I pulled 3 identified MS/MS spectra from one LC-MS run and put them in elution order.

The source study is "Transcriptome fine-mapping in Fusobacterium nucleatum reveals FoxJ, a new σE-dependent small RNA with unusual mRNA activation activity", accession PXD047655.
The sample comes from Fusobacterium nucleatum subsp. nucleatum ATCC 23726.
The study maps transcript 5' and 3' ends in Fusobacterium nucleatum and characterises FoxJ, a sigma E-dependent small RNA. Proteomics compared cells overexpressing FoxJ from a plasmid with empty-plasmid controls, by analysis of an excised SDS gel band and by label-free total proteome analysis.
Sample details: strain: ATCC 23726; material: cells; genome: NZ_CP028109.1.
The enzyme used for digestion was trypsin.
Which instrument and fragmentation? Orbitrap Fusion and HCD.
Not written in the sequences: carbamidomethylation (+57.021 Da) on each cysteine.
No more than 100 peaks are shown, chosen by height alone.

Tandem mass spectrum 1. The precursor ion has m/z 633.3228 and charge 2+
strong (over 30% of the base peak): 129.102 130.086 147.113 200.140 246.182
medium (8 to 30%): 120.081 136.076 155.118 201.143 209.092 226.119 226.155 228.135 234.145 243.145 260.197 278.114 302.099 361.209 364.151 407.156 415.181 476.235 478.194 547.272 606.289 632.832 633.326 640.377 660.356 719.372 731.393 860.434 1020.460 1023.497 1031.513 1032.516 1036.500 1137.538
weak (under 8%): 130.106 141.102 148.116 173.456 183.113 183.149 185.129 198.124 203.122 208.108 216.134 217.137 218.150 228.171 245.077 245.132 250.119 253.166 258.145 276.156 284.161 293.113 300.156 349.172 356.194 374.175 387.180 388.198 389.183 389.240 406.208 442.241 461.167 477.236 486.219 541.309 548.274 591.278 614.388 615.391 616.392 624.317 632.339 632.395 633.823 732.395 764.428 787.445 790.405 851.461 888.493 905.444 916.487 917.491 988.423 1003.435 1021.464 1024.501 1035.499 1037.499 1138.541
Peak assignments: 147.11 = y1 +K, 246.18 = y2 +V, 361.21 = y3 +D, 476.24 = y4 +D, 547.27 = y5 +A, 660.36 = y6 +L, 731.39 = y7 +A, 860.43 = y8 +E, 1023.50 = y9 +Y, 1137.54 = y10 +N, 243.15 = b2 +KN, 406.21 = b3 +Y, 606.29 = b5 +EA, 719.37 = b6 +L, 790.41 = b7 +A, 905.44 = b8 +D, 1020.46 = b9 +D, 129.10 = y1-H2O, 130.09 = y1-NH3, 228.17 = y2-H2O, 226.12 = b2-NH3, 388.20 = b3-H2O, 389.18 = b3-NH3, 1003.44 = b9-NH3, 624.32 = parent-H2O(2+), 633.33 = parent(2+), 300.16 = int LAD, 302.10 = int ADD, 364.15 = int YEA, 407.16 = int NYE, 415.18 = int LADD, 477.24 = int YEAL, 478.19 = int NYEA, 136.08 = immonium Y, 130.11 = y1-H2O M+1, 148.12 = y1 M+1, 548.27 = y5 M+1, 633.82 = parent(2+) M+1, 732.40 = y7 M+1, 1021.46 = b9 M+1, 1024.50 = y9 M+1, 1138.54 = y10 M+1
Top candidate: KNYEALADDVK (prob. 99%)
Source protein: Formiminotransferase-cyclodeaminase (HMPREF0397_0587, D5RBK2) | Residues: 50-60

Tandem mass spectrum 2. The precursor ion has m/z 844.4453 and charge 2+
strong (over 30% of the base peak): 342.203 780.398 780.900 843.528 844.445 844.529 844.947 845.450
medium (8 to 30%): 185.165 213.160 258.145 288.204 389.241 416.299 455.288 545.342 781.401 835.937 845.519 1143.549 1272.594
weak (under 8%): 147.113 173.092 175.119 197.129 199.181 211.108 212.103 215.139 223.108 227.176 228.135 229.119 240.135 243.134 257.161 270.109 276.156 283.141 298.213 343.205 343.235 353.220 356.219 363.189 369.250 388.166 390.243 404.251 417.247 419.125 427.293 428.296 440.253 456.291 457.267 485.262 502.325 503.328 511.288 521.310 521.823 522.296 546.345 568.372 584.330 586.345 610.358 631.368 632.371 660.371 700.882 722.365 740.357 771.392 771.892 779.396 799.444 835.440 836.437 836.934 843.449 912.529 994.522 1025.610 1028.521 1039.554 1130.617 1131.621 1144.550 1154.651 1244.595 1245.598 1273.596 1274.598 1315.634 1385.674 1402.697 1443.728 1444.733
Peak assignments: 147.11 = y1 +K, 416.30 = y3 +IR, 545.34 = y4 +E, 660.37 = y5 +D, 521.82 = y8(2+) +ILR, 586.35 = y9(2+) +E, 228.14 = b2 +VQ, 388.17 = b3 +C, 1028.52 = b8, 1143.55 = b9 +D, 1272.59 = b10 +E, 1385.67 = b11 +I, 771.39 = b12(2+) +R, 799.44 = y6-NH3, 912.53 = y7-NH3, 1025.61 = y8-NH3, 1154.65 = y9-NH3, 1443.73 = y11-NH3, 722.37 = y11-NH3(2+), 211.11 = b2-NH3, 1244.60 = a10, 835.44 = parent-H2O(2+), 835.94 = parent-NH3(2+), 844.45 = parent(2+), 356.22 = int EIL, 419.13 = int CEE, 485.26 = int EEIL, 546.35 = y4 M+1, 771.89 = b12(2+) M+1, 836.44 = parent-NH3(2+) M+1, 836.93 = parent-NH3(2+) M+2, 844.95 = parent(2+) M+1, 845.45 = parent(2+) M+2, 1144.55 = b9 M+1, 1245.60 = a10 M+1, 1273.60 = b10 M+1, 1274.60 = b10 M+2, 1444.73 = y11-NH3 M+1
Top candidate: VQCEEILRDEIRK (prob. 99%)
Source protein: Fructose-bisphosphate aldolase class 1 (fda, Q8RGH3) | Residues: 187-199

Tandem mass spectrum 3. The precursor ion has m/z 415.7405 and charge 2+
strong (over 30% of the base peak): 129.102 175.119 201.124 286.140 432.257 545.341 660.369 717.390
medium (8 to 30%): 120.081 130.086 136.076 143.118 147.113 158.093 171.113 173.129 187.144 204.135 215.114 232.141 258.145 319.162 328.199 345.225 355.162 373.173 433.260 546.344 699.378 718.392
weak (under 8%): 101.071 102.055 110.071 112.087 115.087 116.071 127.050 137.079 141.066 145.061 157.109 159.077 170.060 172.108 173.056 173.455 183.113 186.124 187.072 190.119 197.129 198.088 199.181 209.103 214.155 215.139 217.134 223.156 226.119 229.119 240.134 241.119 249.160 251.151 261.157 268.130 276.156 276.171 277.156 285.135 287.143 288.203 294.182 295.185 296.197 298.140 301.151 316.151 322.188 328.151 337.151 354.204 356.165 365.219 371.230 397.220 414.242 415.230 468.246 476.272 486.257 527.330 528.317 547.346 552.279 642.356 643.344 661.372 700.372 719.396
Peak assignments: 175.12 = y1 +R, 232.14 = y2 +G, 345.23 = y3 +L, 432.26 = y4 +S, 545.34 = y5 +L, 660.37 = y6 +D, 717.39 = y7 +G, 171.11 = b2 +LG, 286.14 = b3 +D, 486.26 = b5 +LS, 157.11 = y1-H2O, 158.09 = y1-NH3, 215.11 = y2-NH3, 328.20 = y3-NH3, 527.33 = y5-H2O, 528.32 = y5-NH3, 642.36 = y6-H2O, 643.34 = y6-NH3, 699.38 = y7-H2O, 268.13 = b3-H2O, 468.25 = b5-H2O, 143.12 = a2, 258.15 = a3, 145.06 = int GD-CO, 173.06 = int GD, 173.13 = int LS-CO, 183.11 = int LS-H2O, 201.12 = int LS, 229.12 = int DL, 298.14 = int DLS-H2O, 316.15 = int DLS, 371.23 = int LSLG, 373.17 = int GDLS, 112.09 = immonium R-NH3, 287.14 = b3 M+1, 433.26 = y4 M+1, 546.34 = y5 M+1, 547.35 = y5 M+2, 661.37 = y6 M+1, 718.39 = y7 M+1, 719.40 = y7 M+2
Top candidate: LGDLSLGR (prob. 99%)
Source protein: DNA-directed RNA polymerase subunit beta (rpoB, Q8RHI6) | Residues: 742-749